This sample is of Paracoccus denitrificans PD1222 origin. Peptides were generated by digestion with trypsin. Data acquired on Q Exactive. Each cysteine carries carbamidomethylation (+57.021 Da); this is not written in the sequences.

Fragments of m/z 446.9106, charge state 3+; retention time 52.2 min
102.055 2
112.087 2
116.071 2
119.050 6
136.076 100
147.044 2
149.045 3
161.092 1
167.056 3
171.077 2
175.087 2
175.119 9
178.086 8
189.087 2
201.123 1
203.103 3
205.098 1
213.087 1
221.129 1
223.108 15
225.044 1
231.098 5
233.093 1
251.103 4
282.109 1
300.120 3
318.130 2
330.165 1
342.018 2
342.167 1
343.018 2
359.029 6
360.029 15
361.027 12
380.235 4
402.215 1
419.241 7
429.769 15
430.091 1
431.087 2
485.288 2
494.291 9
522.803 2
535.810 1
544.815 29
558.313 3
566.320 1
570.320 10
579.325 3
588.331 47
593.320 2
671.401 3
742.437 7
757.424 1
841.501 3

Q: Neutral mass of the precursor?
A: (m/z − 1.00728) × 3 = 1337.710 Da.

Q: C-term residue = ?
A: Arginine (R)

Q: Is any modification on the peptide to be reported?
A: No.

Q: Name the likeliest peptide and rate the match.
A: YSTEVALRPFR (almost certain, 99%)

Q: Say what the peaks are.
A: 175.119 = y1 +R, 419.241 = y3 +PF, 380.235 = y6++ +ALR, 429.769 = y7++ +V, 494.291 = y8++ +E, 544.815 = y9++ +T, 588.331 = y10++ +S, 251.103 = b2 +YS, 402.215 = y3-NH3, 558.313 = y4-NH3, 671.401 = y5-NH3, 742.437 = y6-NH3, 841.501 = y7-NH3, 485.288 = y8-H2O++, 535.810 = y9-H2O++, 579.325 = y10-H2O++, 233.093 = b2-H2O, 223.108 = a2, 161.092 = int(ST-CO), 171.077 = int(ST-H2O), 189.087 = int(ST), 203.103 = int(TE-CO), 213.087 = int(TE-H2O), 231.098 = int(TE), 300.120 = int(STE-H2O), 318.130 = int(STE), 330.165 = int(TEV), 102.055 = immonium E, 112.087 = immonium R-NH3, 136.076 = immonium Y

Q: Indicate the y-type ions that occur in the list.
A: y1, y3, y6, y7, y8, y9 and y10.